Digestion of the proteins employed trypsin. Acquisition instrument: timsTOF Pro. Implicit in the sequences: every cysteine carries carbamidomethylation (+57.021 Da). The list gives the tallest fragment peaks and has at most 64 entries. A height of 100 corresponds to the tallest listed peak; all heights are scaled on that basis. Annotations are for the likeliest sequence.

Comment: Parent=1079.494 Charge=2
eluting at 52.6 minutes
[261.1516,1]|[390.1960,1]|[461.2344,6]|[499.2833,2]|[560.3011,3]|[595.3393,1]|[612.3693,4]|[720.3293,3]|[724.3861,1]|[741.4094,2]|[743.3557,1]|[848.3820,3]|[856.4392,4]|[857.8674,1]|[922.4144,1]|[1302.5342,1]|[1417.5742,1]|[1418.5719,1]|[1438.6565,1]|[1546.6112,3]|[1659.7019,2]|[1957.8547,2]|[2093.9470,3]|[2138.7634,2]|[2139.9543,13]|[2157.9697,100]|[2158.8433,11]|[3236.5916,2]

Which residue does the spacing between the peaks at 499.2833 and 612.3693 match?
The spacing comes out at 113.0860. That corresponds to leucine or isoleucine (L/I), residue mass 113.0841.

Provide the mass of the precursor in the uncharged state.
2156.973 Da, calculated as (m/z − 1.00728) × 2.

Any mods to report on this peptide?
Yes. What should be reported: oxidation on M11.

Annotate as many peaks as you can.
y2 +NK 261.1516 | y3 +E 390.1960 | y4 +A 461.2344 | y5 +V 560.3011 | y6 +C 720.3293 | y7 +Q 848.3820 | y11 1302.5342 | y12 +D 1417.5742 | y13 +E 1546.6112 | y14 +L 1659.7019 | y16 2+ +LA 922.4144 | y17 +N 1957.8547 | b5 499.2833 | b6 +L 612.3693 | b7 +E 741.4094 | b8 +D 856.4392 | b13 1438.6565 | b6-NH3 595.3393 | b7-NH3 724.3861 | precursor 2157.9697 | y12 13C 1418.5719

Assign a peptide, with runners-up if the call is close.
ISNLALEDSGM(+15.99)YQCVAENK
Conf.: high

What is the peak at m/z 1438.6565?
The signal at m/z 1438.6565 corresponds to b13, namely the first 13 residues (ISNLALEDSGMYQ), charge 1+.

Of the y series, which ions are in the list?
y2, y3, y4, y5, y6, y7, y11, y12, y13, y14, y16 and y17.

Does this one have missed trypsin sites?
There are none.

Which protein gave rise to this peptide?
Contactin-3 (LOC113055210, A0A6P6KXP4, Carassius auratus), residues 381 to 399; the same sequence is also encoded elsewhere (other genes: 33).